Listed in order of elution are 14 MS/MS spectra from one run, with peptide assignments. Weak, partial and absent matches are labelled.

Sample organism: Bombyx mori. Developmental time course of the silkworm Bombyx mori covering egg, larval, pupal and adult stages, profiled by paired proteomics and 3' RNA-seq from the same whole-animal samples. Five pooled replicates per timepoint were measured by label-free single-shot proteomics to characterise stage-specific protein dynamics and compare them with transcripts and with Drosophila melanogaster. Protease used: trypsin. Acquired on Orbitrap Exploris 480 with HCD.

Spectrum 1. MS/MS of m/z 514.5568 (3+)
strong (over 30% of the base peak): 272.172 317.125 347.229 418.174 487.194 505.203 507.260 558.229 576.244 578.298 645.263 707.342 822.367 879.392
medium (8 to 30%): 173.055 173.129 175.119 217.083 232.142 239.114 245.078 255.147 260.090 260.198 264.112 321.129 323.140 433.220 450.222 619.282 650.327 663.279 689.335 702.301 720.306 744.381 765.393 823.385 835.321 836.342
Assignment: YH[Oxidation]TSASGDEAC[Carbamidomethyl]SLK (75%)
Measured neutral mass: 1540.649 Da
Explained peaks: {"y5": 578.298, "y4": 507.260, "y3": 347.229, "b2": 317.125, "y6": 707.342, "y8": 879.392, "b5": 576.244, "b5-H2O": 558.229, "b6-H2O": 645.263, "y7": 822.367, "b4-H2O": 487.194, "b3": 418.174, "b4": 505.203, "b8": 835.321, "y6-H2O": 689.335, "y2": 260.198, "int. GD": 173.055, "int. SGD": 260.090, "int. DE": 245.078, "b7": 720.306, "b6": 663.279, "int. DE-CO": 217.083, "b6-H2O^2": 323.140}

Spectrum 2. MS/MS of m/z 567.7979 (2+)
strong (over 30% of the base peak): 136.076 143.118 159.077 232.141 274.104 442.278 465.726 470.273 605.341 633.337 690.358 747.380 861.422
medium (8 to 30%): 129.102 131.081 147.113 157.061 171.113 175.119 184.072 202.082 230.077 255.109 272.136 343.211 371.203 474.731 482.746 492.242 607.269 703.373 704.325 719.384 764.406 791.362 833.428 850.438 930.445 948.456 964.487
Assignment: AVNFK[Carbamidomethyl]EAGGGK (35%)
Measured neutral mass: 1133.581 Da
Explained peaks: {"a2": 143.118, "y1-H2O": 129.102, "y9": 964.487, "y7": 703.373, "y9^2": 482.746, "b2": 171.113, "y8": 850.438, "y1": 147.113}

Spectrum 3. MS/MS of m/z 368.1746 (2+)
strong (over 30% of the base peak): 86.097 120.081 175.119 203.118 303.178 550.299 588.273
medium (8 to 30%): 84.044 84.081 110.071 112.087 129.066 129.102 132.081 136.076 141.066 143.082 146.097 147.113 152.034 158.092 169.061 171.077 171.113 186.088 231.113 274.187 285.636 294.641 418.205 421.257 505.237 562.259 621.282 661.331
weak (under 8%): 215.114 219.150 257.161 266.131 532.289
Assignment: [Delta:H(2)C(2)]-FGSDAGR (80%)
Measured neutral mass: 734.335 Da
Explained peaks: {"immonium F": 120.081, "y1": 175.119, "y3": 303.178, "a2": 203.118, "y4": 418.205, "y5": 505.237, "a1": 146.097, "b2": 231.113, "int. AG": 129.066, "y1-NH3": 158.092, "y6": 562.259, "immonium R-NH3": 112.087, "y2-NH3": 215.114}

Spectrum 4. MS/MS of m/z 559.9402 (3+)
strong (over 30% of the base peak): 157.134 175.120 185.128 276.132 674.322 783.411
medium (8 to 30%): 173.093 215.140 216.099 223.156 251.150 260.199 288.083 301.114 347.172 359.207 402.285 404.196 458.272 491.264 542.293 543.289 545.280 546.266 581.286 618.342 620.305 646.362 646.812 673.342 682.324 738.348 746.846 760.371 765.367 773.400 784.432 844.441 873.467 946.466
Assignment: ALEAMNTYHDEVRK via the M+1 peak (99%)
Theoretical neutral mass: 1675.7988 Da
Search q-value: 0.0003
Protein: leucine--tRNA ligase (A0A8R2M102)
Measured neutral mass: 1676.799 Da (M+1 peak)
Explained peaks: {"a2": 157.134, "b2": 185.128, "y6": 783.411, "y7": 946.466, "y11^2": 682.324, "y12^2": 746.846, "y9^2": 581.286, "y3": 402.285, "y10^2": 646.812}

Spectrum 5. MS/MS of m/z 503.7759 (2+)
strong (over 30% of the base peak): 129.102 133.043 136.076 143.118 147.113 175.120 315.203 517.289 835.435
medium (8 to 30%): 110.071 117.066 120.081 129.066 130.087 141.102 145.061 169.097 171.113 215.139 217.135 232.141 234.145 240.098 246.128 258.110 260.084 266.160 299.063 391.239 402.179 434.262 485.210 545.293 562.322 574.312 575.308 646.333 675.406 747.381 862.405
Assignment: AVC[Carbamidomethyl]LQTVSK via the M+1 peak (99%)
Theoretical neutral mass: 1004.5325 Da
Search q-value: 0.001
Protein: Proteasome-associated protein ECM29-like protein (A0A8R2R823)
Measured neutral mass: 1005.537 Da (M+1 peak)
Explained peaks: {"a2": 143.118, "y3-H2O": 315.203, "y1-H2O": 129.102, "y1": 147.113, "immonium C(cam)": 133.043, "y7": 835.435, "y2": 234.145, "b2": 171.113, "y6": 675.406, "y1-NH3": 130.087, "y5": 562.322, "y4": 434.262, "y5-NH3": 545.293, "int. C[Carbamidomethyl]LQ": 402.179}

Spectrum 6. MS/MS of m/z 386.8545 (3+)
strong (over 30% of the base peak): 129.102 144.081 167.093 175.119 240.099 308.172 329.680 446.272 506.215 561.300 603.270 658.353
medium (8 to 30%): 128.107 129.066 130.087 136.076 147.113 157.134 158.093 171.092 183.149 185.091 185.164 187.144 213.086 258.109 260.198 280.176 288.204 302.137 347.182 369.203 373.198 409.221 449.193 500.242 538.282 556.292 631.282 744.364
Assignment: H[Carbamidomethyl]LTFPGNC[Carbamidomethyl]R (60%) / [Carbamidomethyl]-HLTFPGNC[Carbamidomethyl]R (15%)
The peaks do not settle the modification site.
Measured neutral mass: 1157.542 Da
Explained peaks (top candidate): {"y1": 175.119, "y4": 506.215, "b2": 308.172, "a1": 167.093, "y5": 603.270, "b3": 409.221, "y5^2": 302.137, "y3": 449.193, "a2": 280.176, "y1-NH3": 158.093, "b4": 556.292, "b4-H2O": 538.282}

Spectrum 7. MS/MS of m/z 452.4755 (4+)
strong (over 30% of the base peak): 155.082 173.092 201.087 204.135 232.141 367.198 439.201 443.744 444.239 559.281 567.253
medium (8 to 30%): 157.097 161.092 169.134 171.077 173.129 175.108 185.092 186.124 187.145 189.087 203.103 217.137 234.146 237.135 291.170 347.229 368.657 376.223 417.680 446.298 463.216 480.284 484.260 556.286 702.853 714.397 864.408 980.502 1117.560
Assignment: AETTSTVHEHPHLYGK (75%)
Measured neutral mass: 1805.873 Da
Explained peaks: {"a2": 173.092, "b2": 201.087, "y9^2": 559.281, "y2": 204.135, "y3": 367.198, "y2-H2O": 186.124, "y8": 980.502, "y6": 714.397, "y12^2": 702.853, "y4": 480.284, "y9": 1117.560}

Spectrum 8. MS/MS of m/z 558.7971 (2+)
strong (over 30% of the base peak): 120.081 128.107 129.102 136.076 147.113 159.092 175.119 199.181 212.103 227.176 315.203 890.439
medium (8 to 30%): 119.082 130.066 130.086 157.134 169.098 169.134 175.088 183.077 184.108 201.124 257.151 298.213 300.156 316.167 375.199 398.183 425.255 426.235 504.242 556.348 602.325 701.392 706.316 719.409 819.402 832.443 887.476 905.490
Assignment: VEWVDNVVR via the M+1 peak (85%)
Theoretical neutral mass: 1114.5771 Da
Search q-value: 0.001
Protein: RNA helicase (100101216, A5JPM0)
Measured neutral mass: 1115.580 Da (M+1 peak)
Explained peaks: {"immonium W": 159.092, "y1": 175.119, "a2": 201.124, "y7": 887.476, "y5": 602.325, "y6": 701.392}

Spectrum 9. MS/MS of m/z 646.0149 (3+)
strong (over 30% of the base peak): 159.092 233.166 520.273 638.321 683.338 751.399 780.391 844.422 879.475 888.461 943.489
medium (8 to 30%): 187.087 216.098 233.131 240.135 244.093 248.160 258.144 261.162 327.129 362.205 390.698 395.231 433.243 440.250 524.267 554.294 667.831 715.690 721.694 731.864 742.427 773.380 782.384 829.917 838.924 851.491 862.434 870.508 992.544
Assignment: FLEKPGGDVLQINEFTK via the M+1 peak (99%)
Theoretical neutral mass: 1934.0149 Da
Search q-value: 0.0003
Protein: Lipase (A0A8R2R965)
Measured neutral mass: 1935.023 Da (M+1 peak)
Explained peaks: {"b10-NH3^2": 520.273, "y5": 638.321, "a2": 233.166, "b8": 844.422, "b9": 943.489, "y6": 751.399, "y7-NH3": 862.434, "a3": 362.205, "b2": 261.162, "y2": 248.160, "y3": 395.231, "int. PGGD": 327.129, "y8": 992.544, "y4": 524.267}

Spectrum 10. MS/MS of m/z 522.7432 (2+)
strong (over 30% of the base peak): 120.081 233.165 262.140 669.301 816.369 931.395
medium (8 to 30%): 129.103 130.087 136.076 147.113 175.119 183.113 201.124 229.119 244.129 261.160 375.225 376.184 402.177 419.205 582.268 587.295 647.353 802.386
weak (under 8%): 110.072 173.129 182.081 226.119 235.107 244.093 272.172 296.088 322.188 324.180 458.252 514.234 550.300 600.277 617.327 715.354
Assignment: IDFSYFD[Dehydrated]R (85%)
Theoretical neutral mass: 1043.4712 Da
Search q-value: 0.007
Measured neutral mass: 1043.472 Da
Explained peaks: {"immonium F": 120.081, "y6": 816.369, "y7": 931.395, "y5": 669.301, "a2": 201.124, "immonium Y": 136.076, "y4": 582.268, "b2": 229.119, "y1": 175.119, "y3": 419.205, "b3": 376.184, "y3-NH3": 402.177, "precursor-NH3^2": 514.234, "int. FS": 235.107}

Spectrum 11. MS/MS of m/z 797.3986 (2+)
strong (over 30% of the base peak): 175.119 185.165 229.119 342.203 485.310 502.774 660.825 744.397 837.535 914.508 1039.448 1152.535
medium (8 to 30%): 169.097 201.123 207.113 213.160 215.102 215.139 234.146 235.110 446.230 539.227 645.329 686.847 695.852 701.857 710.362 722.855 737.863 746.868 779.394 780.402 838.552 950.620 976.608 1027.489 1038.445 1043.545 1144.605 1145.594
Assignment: VDFSTEGLVQDLNR via the M+1 peak (99%)
Theoretical neutral mass: 1591.7842 Da
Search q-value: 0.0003
Protein: DNA mismatch repair proteins mutS family domain-containing protein (A0A8R1WRF2)
Measured neutral mass: 1592.783 Da (M+1 peak)
Explained peaks: {"y1": 175.119, "y6": 744.397, "y8": 914.508, "y5": 645.329, "y9": 1043.545, "y10": 1144.605, "b2": 215.102}

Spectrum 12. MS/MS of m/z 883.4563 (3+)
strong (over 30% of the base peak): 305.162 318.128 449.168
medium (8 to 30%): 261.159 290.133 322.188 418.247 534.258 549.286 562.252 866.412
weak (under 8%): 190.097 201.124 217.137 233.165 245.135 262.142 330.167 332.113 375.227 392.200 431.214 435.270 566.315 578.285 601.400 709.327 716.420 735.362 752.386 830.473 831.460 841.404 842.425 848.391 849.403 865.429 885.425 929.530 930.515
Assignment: SLEYESQGQGSIVQNVVNN[Deamidated]LIIDK (80%) / SLEYESQGQGSIVQNVVN[Deamidated]NLIIDK (5%)
The peaks do not settle the modification site.
Measured neutral mass: 2647.347 Da
Explained peaks (top candidate): {"b2": 201.124, "y8": 929.530, "y7": 830.473, "y3": 375.227, "y5": 601.400, "y2": 262.142, "y6": 716.420, "b3": 330.167}

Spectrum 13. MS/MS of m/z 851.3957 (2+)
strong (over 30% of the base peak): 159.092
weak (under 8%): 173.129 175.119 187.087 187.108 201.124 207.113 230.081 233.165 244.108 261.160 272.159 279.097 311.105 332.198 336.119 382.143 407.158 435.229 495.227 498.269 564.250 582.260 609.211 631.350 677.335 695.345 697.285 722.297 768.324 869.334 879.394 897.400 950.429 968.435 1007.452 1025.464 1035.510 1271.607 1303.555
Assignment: no confident match
Measured neutral mass: 1700.777 Da

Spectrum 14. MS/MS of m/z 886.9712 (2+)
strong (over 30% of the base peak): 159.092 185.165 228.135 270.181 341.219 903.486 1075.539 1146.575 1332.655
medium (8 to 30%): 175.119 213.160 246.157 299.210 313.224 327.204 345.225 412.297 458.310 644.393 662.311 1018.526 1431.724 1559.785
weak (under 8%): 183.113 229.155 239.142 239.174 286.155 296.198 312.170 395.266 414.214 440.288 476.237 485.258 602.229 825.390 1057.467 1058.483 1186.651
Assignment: LVGAVWAGDC[Carbamidomethyl]VWLVAR via the M+1 peak (99%)
Theoretical neutral mass: 1770.9239 Da
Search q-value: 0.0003
Protein: Nucleoporin Nup133/Nup155-like N-terminal domain-containing protein (A0A8R2R3M0)
Measured neutral mass: 1771.928 Da (M+1 peak)
Explained peaks: {"y11": 1332.655, "y10": 1146.575, "y9": 1075.539, "b4": 341.219, "b3": 270.181, "int. VGA": 228.135, "a2": 185.165, "immonium W": 159.092, "y7": 903.486, "y12": 1431.724, "a4": 313.224, "b2": 213.160, "y14": 1559.785, "y1": 175.119, "y2": 246.157, "int. VGAV": 327.204, "y5": 644.393, "y3": 345.225, "y4": 458.310, "b5": 440.288, "int. VW": 286.155, "int. GAVW": 414.214}